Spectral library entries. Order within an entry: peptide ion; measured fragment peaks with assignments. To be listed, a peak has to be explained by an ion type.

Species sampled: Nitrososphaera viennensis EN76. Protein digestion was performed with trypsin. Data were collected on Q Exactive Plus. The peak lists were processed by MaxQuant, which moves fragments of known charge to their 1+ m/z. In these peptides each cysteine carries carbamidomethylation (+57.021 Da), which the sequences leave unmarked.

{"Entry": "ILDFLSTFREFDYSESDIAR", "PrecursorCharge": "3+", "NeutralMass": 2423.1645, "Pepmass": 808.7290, "mz_array": [175.1192,199.1805,227.1752,235.1073,263.1028,342.2034,348.1922,359.2397,376.1861,461.2760,489.2712,561.2976,690.3364,777.3741,940.4369,1822.8306,1935.9091,2082.9795,2198.0022,2311.0781], "intensity_array": [16,50,18,4,7,21,3,16,8,4,4,6,3,8,22,45,18,33,100,22], "label": ["y1","a2","b2","internal-DF-CO","internal-DF","b3","internal-FLS","y3","internal-LDF","a4","b4","y5","y6","y7","y8","y15","y16","y17","y18","y19"]}
Confidence in the match: 0.99

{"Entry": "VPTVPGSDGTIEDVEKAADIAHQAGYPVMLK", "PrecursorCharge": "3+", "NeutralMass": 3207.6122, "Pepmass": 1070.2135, "mz_array": [254.1499,260.1966,280.1652,298.1759,328.1687,357.1405,369.2494,379.2339,391.2372,397.2448,587.3590,750.4190,807.4404,878.4763,1006.5476,1143.6001,1149.5956,1214.6270,1228.6165,1327.7170,1367.6851,1442.7285,1513.7872,1584.8088,1712.9141,2715.3228,2794.3733,2812.3809,3012.4849,3109.5466,3208.6206], "intensity_array": [3,2,18,24,1,2,12,12,4,15,12,1,3,4,3,4,1,4,3,4,1,2,3,3,1,4,9,100,4,3,10], "label": ["internal-VPG","y2","b3-H2O","b3","internal-PVM","internal-PGSD","a4","b4-H2O","y3","b4","y5","y6","y7","y8","y9","y10","y21++","y11","y23++","y12","b14","y13","y14","y15","y16","y26","y27-H2O","y27","y29","y30","parent"]}
Confidence in the match: 0.99